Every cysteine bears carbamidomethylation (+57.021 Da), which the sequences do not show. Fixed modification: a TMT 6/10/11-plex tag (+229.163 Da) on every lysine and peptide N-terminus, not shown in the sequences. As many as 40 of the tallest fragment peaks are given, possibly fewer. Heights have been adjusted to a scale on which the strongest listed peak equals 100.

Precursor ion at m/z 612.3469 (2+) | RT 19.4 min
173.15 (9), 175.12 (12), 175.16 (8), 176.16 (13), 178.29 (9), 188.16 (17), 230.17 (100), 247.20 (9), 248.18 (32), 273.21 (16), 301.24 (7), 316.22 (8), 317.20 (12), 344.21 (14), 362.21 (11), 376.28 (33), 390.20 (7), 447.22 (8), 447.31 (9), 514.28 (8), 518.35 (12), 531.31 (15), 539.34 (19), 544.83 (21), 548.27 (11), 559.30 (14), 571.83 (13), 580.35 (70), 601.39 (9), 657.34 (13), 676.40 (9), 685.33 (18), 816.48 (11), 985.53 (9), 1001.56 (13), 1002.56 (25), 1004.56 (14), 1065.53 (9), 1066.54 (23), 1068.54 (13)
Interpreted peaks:
376.28  y1
447.31  y2
518.35  y3
344.21  b1
559.30  b3
601.39  y4-CH4SO
816.48  y6-CH4SO
316.22  a1
531.31  a3
580.35  prec-CH4SO++
230.17  whole tag
Peptide matches:
  NTNM(+15.99)AAK: very high
Monoisotopic mass: 1222.6746 Da
Precursor mass error: +3.8 ppm
Explained intensity: 43%
Protein match: Plectin (Plec, Q9QXS1)
Residues: 793-799
Protein's organism: Mus musculus
Order not fixed by the main ion series: T2-N3

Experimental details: Sample source (organism): Mus musculus. Proteins were digested with trypsin. Which instrument? Orbitrap Fusion Lumos.